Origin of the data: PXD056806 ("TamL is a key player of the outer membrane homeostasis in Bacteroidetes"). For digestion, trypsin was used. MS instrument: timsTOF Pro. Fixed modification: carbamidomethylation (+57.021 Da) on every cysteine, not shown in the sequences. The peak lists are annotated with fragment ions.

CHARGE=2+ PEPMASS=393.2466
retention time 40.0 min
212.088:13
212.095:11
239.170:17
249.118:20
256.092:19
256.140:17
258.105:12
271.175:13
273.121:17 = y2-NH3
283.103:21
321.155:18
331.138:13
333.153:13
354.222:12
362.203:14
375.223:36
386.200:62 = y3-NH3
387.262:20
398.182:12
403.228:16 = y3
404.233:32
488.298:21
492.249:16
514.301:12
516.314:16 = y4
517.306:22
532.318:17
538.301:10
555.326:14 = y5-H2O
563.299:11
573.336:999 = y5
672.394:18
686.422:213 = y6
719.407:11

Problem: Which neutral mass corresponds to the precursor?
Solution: The calculation (m/z − 1.00728) × 2 returns 784.479 Da.

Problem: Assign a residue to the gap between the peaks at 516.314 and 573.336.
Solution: A gap of 57.022 fits glycine (G), residue mass 57.021.

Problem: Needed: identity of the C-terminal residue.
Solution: Arginine, written R.

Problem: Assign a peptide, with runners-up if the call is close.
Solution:
#1 VIGIIDR | 99%

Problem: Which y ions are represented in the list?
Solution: y3, y4, y5 and y6.

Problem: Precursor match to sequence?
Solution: Compared with the calculated m/z (393.2476), the error amounts to -2.6 ppm.